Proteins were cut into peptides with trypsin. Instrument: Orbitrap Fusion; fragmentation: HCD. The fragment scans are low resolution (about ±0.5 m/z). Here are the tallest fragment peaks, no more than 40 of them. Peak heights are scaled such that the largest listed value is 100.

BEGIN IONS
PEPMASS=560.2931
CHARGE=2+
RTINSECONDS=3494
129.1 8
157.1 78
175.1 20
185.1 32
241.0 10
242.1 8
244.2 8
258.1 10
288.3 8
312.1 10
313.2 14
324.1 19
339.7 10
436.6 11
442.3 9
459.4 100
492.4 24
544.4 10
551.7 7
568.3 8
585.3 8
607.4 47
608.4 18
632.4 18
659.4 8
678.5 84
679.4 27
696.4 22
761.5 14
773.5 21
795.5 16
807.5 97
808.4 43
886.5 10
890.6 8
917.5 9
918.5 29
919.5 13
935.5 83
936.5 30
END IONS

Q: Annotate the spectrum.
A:
175.1	y1 +R
288.3	y2 +I
492.4	y4 +GF
607.4	y5 +S[+27.9949]
678.5	y6 +A
339.7	y6++
807.5	y7 +E
935.5	y8 +Q
185.1	b2 +AL
313.2	b3 +Q
442.3	b4 +E
918.5	y8-NH3
459.4	y8-H2O++
157.1	a2 or y1-H2O
917.5	y8-H2O or a9
608.4	y5 iso1
679.4	y6 iso1
808.4	y7 iso1
919.5	y8-NH3 iso1
936.5	y8 iso1

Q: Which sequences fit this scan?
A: ALQEAS[+27.9949]GFIR (prob. 0.90)